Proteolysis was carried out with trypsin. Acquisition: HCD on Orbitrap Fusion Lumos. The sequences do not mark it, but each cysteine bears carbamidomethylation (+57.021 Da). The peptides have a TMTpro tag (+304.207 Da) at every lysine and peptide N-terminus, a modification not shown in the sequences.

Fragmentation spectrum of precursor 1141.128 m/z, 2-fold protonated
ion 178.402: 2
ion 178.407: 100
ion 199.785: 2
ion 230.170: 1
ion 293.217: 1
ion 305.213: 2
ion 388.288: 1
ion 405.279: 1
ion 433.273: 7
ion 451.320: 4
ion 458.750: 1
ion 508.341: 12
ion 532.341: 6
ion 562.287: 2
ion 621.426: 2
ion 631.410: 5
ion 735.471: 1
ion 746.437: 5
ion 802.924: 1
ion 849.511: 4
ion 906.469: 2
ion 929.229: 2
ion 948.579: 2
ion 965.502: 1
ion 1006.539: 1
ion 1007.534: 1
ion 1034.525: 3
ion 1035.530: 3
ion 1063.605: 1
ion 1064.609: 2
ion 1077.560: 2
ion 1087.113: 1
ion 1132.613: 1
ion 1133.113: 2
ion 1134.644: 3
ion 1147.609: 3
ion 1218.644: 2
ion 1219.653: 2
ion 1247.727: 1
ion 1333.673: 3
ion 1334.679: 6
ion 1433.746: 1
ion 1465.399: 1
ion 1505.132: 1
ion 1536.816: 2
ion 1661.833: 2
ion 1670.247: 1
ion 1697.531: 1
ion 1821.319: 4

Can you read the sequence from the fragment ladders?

Charge 2+ and m/z 1141.128 put the neutral mass of the precursor at 2280.241 Da.

y ions: C-terminus first, starting mass water plus a proton (19.018):
y1 451.320: +432.302 = K(+304.21)
y2 508.341: +57.021 = G
y3 621.426: +113.085 = L/I
y4 735.471: +114.045 = N
y5 849.511: +114.040 = N
y6 948.579: +99.068 = V
y7 1063.605: +115.026 = D
y8 1134.644: +71.039 = A
y9 1247.727: +113.083 = L/I
Last y -> MH+ (whole peptide): 1033.52 = a gap that this step does not resolve

b series, reading in from the N-terminus, initial value a proton (1.007):
b1 433.273: +432.266 = Q with the terminal +304.21
b2 532.341: +99.068 = V
b3 631.410: +99.069 = V
b4 746.437: +115.027 = D
b5 906.469: +160.032 = C(+57.02)
b6 1034.525: +128.056 = Q
b7 1147.609: +113.084 = L/I
b8 1218.644: +71.035 = A
b9 1333.673: +115.029 = D

QVVDCQLADVNNIGK, calculated mass 2280.239 Da, is the peptide that was matched. These steps cannot tell L from I.

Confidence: 99%
Ions assigned:
451.32  y1
508.34  y2
621.43  y3
735.47  y4
849.51  y5
948.58  y6
1063.61  y7
1134.64  y8
1247.73  y9
433.27  b1
532.34  b2
631.41  b3
746.44  b4
906.47  b5
1034.53  b6
1147.61  b7
1218.64  b8
1333.67  b9
405.28  a1
1132.61  prec-NH3^2
305.21  intact tag
1035.53  b6+i
1064.61  y7+i
1133.11  prec-NH3^2+i
1219.65  b8+i